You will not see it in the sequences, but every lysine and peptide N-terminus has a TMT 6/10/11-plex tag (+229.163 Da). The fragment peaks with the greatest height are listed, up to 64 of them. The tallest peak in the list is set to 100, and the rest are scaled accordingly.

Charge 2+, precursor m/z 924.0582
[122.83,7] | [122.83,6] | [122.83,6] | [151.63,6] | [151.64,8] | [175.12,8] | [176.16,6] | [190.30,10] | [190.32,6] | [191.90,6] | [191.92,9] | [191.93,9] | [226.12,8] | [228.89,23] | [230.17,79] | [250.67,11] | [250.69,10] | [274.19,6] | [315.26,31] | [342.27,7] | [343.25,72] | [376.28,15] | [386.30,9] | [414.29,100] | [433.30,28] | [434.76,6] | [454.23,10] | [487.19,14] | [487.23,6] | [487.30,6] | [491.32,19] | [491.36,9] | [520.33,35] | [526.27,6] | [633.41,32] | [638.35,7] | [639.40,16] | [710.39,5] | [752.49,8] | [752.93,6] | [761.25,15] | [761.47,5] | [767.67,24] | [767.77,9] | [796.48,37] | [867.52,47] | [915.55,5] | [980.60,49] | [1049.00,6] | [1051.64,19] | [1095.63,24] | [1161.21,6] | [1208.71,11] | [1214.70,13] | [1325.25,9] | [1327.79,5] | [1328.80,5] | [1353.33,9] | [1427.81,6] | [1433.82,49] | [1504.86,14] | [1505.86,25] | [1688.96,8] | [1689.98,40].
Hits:
#1 IAPQIDLAYLSGK - very strong
Formula: C80[13C]8H145N17[15N]2O23
Explained intensity: 68%
Bond coverage: 11 of 12
Measured neutral mass: 1846.102 Da
Residues whose order the peaks leave open: P3-Q4
Identified fragments: 376.28: y1, 433.30: y2, 520.33: y3, 633.41: y4, 796.48: y5, 1095.63: y8, 1208.71: y9, 1433.82: y11, 1504.86: y12, 752.93: y12²⁺, 343.25: b1, 414.29: b2, 639.40: b4, 752.49: b5, 867.52: b6, 980.60: b7, 1051.64: b8, 1214.70: b9, 1327.79: b10, 315.26: a1, 386.30: a2, 915.55: precursor-NH3²⁺, 226.12: int(PQ), 454.23: int(PQID), 638.35: int(PQIDLA), 230.17: tag ion, 1328.80: b10 isotope, 1505.86: y12 isotope

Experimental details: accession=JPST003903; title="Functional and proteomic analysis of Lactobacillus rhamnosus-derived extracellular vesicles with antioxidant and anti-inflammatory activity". Species: Lacticaseibacillus rhamnosus. Conditions of this sample: strain: BS-Pro-8 (KCTC 15876BP); material: bacterial vesicles (extracellular vesicles and cell-derived vesicles, pooled); method: TMT 6-plex, nano-LC C18, Orbitrap Exploris 480; tmt channels: extracellular vesicles and cell-derived vesicles. Protein cleavage by trypsin. Fragment ions were generated by HCD.